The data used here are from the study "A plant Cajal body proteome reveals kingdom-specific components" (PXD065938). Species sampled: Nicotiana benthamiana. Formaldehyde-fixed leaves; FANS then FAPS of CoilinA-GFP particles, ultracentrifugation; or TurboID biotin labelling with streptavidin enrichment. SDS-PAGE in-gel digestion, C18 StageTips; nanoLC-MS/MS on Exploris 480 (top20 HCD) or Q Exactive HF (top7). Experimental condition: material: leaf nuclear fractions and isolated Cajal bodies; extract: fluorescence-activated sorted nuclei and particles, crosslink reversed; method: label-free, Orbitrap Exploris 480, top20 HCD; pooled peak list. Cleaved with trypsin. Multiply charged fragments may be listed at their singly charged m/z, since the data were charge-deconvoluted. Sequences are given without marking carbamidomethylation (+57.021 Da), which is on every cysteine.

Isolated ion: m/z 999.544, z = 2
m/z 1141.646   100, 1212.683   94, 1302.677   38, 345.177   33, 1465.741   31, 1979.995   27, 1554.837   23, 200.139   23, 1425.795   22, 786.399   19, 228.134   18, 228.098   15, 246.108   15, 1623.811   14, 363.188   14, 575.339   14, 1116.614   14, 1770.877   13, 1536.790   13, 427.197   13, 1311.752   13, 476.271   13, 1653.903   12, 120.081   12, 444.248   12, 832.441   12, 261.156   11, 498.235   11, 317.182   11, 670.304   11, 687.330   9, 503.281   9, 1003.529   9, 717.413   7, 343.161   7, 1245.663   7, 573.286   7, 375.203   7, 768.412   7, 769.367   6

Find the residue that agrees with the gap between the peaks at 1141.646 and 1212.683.
The spacing comes out at 71.037. That corresponds to alanine (A), residue mass 71.037.

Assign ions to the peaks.
261.156: y3 +GGK; 503.281: y5 +EI; 717.413: y7 +TI; 832.441: y8 +D; 1141.646: y11 +PLV; 1212.683: y12 +A; 1311.752: y13 +V; 1425.795: y14 +N; 1554.837: y15 +E; 1653.903: y16 +V; 246.108: b3 +SSA; 345.177: b4 +V; 444.248: b5 +V; 573.286: b6 +E; 687.330: b7 +N; 786.399: b8 +V; 228.098: b3-H2O; 670.304: b7-NH3; 769.367: b8-NH3; 317.182: a4; 228.134: internal IGG; 343.161: internal VEN

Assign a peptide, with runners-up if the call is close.
#1 SSAVVENVAPLVDTIEIGGK - near certain, 99%

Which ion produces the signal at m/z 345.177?
The ion observed at m/z 345.177 is b4. It represents the first 4 residues (SSAV), charge 1+.

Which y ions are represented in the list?
y3, y5, y7, y8, y11, y12, y13, y14, y15 and y16.